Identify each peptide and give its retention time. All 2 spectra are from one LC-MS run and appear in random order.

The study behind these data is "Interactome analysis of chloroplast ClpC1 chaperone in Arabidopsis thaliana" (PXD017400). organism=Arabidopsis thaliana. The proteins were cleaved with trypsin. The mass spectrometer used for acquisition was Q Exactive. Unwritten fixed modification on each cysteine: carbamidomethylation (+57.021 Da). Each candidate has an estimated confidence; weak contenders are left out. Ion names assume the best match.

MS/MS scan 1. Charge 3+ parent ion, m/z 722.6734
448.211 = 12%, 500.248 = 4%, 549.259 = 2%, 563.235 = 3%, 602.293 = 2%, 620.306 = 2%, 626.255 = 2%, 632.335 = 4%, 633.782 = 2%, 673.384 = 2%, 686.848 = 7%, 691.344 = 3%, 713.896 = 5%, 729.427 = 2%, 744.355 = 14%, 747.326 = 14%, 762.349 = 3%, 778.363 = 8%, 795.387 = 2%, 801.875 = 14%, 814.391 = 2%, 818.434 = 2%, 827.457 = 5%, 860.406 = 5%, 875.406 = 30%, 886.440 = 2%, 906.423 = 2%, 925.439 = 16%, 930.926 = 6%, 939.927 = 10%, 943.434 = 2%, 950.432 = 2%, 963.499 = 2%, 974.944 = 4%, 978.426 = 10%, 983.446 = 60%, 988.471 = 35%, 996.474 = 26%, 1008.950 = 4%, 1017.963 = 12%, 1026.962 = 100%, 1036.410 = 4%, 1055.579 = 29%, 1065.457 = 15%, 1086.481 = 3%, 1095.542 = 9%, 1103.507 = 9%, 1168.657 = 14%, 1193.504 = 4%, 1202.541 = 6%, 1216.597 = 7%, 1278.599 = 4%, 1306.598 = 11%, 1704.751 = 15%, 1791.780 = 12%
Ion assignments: y4 = 448.211 | y5 = 563.235 | y7 = 747.326 | y8 = 860.406 | y10 = 988.471 | y11 = 1103.507 | y12 = 1216.597 | y13²⁺ = 686.848 | y14²⁺ = 744.355 | y15²⁺ = 801.875 | y16²⁺ = 875.406 | y17²⁺ = 939.927 | y18²⁺ = 983.446 | y19²⁺ = 1026.962 | b8 = 950.432 | b12 = 1306.598 | y11-NH3 = 1086.481 | y17-H2O²⁺ = 930.926 | y18-NH3²⁺ = 974.944 | y19-H2O²⁺ = 1017.963 | a12 = 1278.599 | internal-DDRI = 500.248
Candidates, best first:
* ISSEFDDRIN[Deamidated]GALSPDADSR | firm, 99%
Retention time: 28.1 min

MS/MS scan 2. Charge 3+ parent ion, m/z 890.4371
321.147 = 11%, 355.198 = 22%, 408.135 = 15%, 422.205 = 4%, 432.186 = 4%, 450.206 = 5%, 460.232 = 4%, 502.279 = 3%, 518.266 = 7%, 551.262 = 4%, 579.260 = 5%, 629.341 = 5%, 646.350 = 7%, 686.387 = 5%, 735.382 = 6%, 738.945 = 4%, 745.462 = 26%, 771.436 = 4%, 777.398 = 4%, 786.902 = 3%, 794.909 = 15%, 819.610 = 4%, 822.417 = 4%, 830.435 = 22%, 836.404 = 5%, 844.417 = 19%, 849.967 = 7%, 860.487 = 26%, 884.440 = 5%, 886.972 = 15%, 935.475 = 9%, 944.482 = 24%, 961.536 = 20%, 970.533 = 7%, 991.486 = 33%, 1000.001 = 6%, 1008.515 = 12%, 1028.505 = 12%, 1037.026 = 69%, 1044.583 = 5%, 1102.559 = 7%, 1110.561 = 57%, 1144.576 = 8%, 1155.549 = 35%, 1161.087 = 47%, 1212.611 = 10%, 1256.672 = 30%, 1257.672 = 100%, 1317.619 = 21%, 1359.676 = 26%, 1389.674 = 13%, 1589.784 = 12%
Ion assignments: y7 = 745.462 | y8 = 860.487 | y9 = 961.536 | y14²⁺ = 794.909 | y15²⁺ = 830.435 | y16²⁺ = 886.972 | y17²⁺ = 944.482 | y18²⁺ = 1008.515 | y19²⁺ = 1037.026 | y20²⁺ = 1110.561 | y21²⁺ = 1161.087 | b5 = 450.206 | y13-H2O²⁺ = 735.382 | y17-H2O²⁺ = 935.475 | y18-NH3²⁺ = 1000.001 | y19-NH3²⁺ = 1028.505 | b5-H2O = 432.186 | b6-H2O = 579.260 | a5 = 422.205 | precursor-H2O³⁺ = 884.440
Candidates, best first:
* GAGYTFGQDIATQFNHTN[Deamidated]GLSLISR | firm, 99%
Retention time: 40.1 min